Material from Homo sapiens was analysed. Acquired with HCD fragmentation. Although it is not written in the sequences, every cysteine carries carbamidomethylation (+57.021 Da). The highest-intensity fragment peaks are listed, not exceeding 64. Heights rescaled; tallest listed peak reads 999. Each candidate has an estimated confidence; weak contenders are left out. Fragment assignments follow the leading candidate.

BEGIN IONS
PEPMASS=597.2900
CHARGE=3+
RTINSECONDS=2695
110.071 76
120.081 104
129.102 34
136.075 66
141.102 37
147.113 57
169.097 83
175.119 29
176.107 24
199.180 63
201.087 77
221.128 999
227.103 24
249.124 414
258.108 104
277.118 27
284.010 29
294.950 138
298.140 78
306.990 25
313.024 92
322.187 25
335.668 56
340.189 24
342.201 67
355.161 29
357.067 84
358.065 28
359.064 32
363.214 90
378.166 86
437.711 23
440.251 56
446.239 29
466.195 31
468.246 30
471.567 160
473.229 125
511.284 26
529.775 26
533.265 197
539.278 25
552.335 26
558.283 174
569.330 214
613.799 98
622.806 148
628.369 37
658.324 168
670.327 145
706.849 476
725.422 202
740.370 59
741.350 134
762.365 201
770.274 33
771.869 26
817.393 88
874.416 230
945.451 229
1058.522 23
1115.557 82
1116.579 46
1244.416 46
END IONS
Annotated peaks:
  175.119 y1 +R
  446.239 y4 +SSP
  533.265 y5 +S
  670.327 y6 +H
  335.668 y6++
  817.393 y7 +F
  874.416 y8 +G
  437.711 y8++
  945.451 y9 +A
  473.229 y9++
  529.775 y10++ +L
  1115.557 y11 +G
  558.283 y11++
  622.806 y12++ +E
  658.324 y13++ +A
  706.849 y14++ +P
  471.567 y14+++
  249.124 b2 +TF
  378.166 b3 +E
  613.799 y12-H2O++
  762.365 y15-H2O++
  221.128 a2
  141.102 int PA-CO
  169.097 int PA
  201.087 int AE
  227.103 int EP
  258.108 int AEG
  277.118 int FE
  298.140 int EPA
  355.161 int PAEG
  468.246 int PAEGL
  539.278 int PAEGLA
  110.071 imm H
  120.081 imm F
Proposed peptides:
* TFEPAEGLAGFHSSSPR: 0.99
PTMs: none
Organism: Homo sapiens
Measured neutral mass: 1788.848 Da
Order not fixed by the main ion series: T1-F2, S14-P16
Likely co-fragmented peptide: IPELVQEGAEPPEGVVK, 3+, precursor 597.66. Ions: y1 147.113, b3 340.189, b5 552.335, y6 628.369, y7 725.422